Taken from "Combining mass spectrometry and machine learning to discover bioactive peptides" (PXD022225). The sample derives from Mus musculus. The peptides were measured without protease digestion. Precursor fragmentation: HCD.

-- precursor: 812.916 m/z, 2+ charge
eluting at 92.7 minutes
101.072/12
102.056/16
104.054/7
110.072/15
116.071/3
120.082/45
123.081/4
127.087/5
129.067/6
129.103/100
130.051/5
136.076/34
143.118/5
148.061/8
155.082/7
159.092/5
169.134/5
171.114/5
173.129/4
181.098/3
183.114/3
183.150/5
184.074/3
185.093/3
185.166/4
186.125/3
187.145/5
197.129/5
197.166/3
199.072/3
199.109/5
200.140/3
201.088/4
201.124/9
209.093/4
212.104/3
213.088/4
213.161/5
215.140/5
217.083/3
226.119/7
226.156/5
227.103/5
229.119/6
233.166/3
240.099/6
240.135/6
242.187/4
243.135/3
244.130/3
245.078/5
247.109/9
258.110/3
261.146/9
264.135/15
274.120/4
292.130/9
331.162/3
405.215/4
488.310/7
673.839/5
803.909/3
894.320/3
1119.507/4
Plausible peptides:
1. QYLDEDM(ox)LLKVLE [90%]
Elemental formula: C72H117N15O25S
From protein: Secretogranin-2 (Scg2, Q03517)
Protein positions: 583-595
Measured neutral mass: 1623.817 Da
Labelled peaks:
101.072/12 <a1>
102.056/16 <imm. E>
104.054/7 <imm. M>
110.072/15 <unassigned>
116.071/3 <unassigned>
120.082/45 <unassigned>
123.081/4 <unassigned>
127.087/5 <unassigned>
129.067/6 <unassigned>
129.103/100 <unassigned>
130.051/5 <y1-18>
136.076/34 <imm. Y>
143.118/5 <unassigned>
148.061/8 <y1>
155.082/7 <unassigned>
159.092/5 <unassigned>
169.134/5 <unassigned>
171.114/5 <unassigned>
173.129/4 <unassigned>
181.098/3 <unassigned>
183.114/3 <unassigned>
183.150/5 <unassigned>
184.074/3 <unassigned>
185.093/3 <unassigned>
185.166/4 <unassigned>
186.125/3 <unassigned>
187.145/5 <unassigned>
197.129/5 <unassigned>
197.166/3 <unassigned>
199.072/3 <unassigned>
199.109/5 <unassigned>
200.140/3 <unassigned>
201.088/4 <unassigned>
201.124/9 <unassigned>
209.093/4 <unassigned>
212.104/3 <unassigned>
213.088/4 <unassigned>
213.161/5 <unassigned>
215.140/5 <unassigned>
217.083/3 <unassigned>
226.119/7 <unassigned>
226.156/5 <unassigned>
227.103/5 <unassigned>
229.119/6 <unassigned>
233.166/3 <unassigned>
240.099/6 <unassigned>
240.135/6 <unassigned>
242.187/4 <unassigned>
243.135/3 <y2-18>
244.130/3 <unassigned>
245.078/5 <unassigned>
247.109/9 <unassigned>
258.110/3 <unassigned>
261.146/9 <y2>
264.135/15 <a2>
274.120/4 <b2-18>
292.130/9 <b2>
331.162/3 <unassigned>
405.215/4 <b3>
488.310/7 <y4>
673.839/5 <b11-18(2+)>
803.909/3 <parent-18(2+)>
894.320/3 <b7-17>
1119.507/4 <b9-18>